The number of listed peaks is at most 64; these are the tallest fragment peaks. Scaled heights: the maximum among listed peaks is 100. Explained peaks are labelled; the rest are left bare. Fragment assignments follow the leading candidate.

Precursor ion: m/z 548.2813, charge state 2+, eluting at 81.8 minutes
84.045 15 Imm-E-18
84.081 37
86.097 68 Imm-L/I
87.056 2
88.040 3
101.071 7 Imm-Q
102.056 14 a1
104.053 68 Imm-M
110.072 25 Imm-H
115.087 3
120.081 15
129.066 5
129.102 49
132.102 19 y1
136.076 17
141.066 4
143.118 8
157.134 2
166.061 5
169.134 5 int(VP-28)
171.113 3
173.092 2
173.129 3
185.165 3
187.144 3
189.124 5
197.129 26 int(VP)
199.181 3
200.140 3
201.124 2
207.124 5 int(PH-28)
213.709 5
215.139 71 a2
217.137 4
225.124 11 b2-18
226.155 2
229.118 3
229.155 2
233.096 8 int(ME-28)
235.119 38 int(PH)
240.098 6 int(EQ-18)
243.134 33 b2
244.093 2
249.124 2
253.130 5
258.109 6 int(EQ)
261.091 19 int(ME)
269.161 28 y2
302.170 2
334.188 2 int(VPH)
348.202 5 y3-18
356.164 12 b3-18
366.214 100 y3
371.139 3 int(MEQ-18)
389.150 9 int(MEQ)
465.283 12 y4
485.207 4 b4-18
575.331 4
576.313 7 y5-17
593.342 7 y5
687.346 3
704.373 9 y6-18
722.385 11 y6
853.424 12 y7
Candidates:
* ELMEQVPHI, firm
Modifications: none | Mass error: +4.6 ppm | Explained intensity: 76% | Cleavages seen: 7 of 8 | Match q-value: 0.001 | Taxon: Homo sapiens | Precursor neutral mass: 1094.548 Da

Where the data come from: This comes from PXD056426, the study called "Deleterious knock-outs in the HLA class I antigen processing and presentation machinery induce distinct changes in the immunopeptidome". Taxon: Homo sapiens. Sample details: strain: HAP1; material: cultured cells; extract: HLA class I immunopeptides (W6/32 immunoprecipitation). The peptides under study were measured in the absence of a protease digestion step. Acquired on Q Exactive HF with HCD.